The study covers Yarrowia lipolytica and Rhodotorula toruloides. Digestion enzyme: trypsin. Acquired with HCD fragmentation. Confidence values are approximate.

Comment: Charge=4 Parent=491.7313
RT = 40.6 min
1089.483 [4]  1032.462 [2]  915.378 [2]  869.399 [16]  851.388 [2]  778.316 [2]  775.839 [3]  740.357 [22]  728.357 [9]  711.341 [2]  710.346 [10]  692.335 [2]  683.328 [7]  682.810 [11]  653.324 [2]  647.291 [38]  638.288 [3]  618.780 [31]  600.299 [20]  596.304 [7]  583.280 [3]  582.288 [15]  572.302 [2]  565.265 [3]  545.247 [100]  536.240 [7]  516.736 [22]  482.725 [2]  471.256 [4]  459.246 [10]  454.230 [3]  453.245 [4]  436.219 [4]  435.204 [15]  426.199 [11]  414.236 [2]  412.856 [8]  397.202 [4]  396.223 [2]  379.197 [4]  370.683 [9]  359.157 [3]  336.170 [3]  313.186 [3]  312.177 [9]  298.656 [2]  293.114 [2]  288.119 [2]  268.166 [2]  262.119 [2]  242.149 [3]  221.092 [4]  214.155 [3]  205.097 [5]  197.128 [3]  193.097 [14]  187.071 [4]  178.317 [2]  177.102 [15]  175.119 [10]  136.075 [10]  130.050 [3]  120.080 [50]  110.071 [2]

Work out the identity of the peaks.
175.119 y1, 312.177 y2, 459.246 y3, 596.304 y4, 298.656 y4^2, 740.357 y6, 370.683 y6^2, 869.399 y7, 435.204 y7^2, 1032.462 y8, 516.736 y8^2, 1089.483 y9, 545.247 y9^2, 618.780 y10^2, 412.856 y10^3, 647.291 y11^2, 682.810 y12^2, 775.839 y14^2, 242.149 b2, 313.186 b3, 414.236 b4, 471.256 b5, 600.299 b6, 728.357 b8, 851.388 y7-18, 426.199 y7-18^2, 536.240 y9-18^2, 638.288 y11-18^2, 396.223 b4-18, 453.245 b5-18, 454.230 b5-17, 582.288 b6-18, 653.324 b7-18, 710.346 b8-18, 214.155 a2, 572.302 a6, 177.102 int GF-28, 187.071 int GE, 193.097 int GY-28, 205.097 int GF, 221.092 int GY, 262.119 int GFG, 288.119 int TGE, 293.114 int YE, 359.157 int ATGE, 110.071 Imm-H, 120.080 Imm-F, 136.075 Imm-Y

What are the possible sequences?
QLATGEAGFGYEGSHFHR
Match confidence: almost certain, 99%

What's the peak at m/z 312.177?
m/z 312.177 corresponds to y2, i.e. the last 2 residues (HR), charge 1+.

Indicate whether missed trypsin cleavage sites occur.
No, none.

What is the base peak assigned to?
For m/z 545.247, the assignment is y9^2: the last 9 residues (GYEGSHFHR), charge 2+.

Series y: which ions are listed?
y1, y2, y3, y4, y6, y7, y8, y9, y10, y11, y12 and y14.